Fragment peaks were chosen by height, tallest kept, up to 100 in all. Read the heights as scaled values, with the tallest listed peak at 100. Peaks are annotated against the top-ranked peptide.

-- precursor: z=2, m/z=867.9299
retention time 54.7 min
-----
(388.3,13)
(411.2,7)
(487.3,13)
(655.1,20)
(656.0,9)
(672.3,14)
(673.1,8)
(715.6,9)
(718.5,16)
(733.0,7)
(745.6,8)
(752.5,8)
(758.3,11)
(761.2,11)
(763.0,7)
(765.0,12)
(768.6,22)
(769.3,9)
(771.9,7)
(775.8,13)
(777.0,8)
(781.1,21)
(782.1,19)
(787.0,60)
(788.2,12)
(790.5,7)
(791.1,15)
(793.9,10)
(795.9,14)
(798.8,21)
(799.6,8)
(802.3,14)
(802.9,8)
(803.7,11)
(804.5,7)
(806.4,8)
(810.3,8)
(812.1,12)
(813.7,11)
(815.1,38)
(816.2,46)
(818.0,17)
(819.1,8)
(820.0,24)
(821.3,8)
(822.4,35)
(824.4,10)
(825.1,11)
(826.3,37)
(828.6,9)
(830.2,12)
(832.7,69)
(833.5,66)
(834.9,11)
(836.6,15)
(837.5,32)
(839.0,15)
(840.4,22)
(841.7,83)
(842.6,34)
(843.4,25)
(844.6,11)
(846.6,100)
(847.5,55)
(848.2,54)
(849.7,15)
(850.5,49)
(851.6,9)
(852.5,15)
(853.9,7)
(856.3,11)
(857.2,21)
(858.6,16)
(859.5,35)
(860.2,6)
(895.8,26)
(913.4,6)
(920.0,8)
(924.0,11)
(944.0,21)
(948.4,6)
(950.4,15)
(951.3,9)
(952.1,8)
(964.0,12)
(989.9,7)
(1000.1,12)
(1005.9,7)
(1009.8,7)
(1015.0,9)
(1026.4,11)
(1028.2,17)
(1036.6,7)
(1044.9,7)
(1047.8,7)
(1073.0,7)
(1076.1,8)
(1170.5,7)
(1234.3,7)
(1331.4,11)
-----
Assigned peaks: 388.3 (y3), 487.3 (y4), 950.4 (y8), 948.4 (b7), 411.2 (b3-NH3), 655.1 (b5-NH3), 672.3 (b5 or y6), 656.0 (b5-NH3 iso1), 951.3 (y8 iso1)
Proposed sequence: [Carbamidomethyl]-QLEEDLYDGQVLQK
Confidence: 0.25
Neutral mass: 1733.845 Da

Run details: The sample was digested using trypsin. Fragmentation = CID. Fragment tolerance: 0.5 m/z.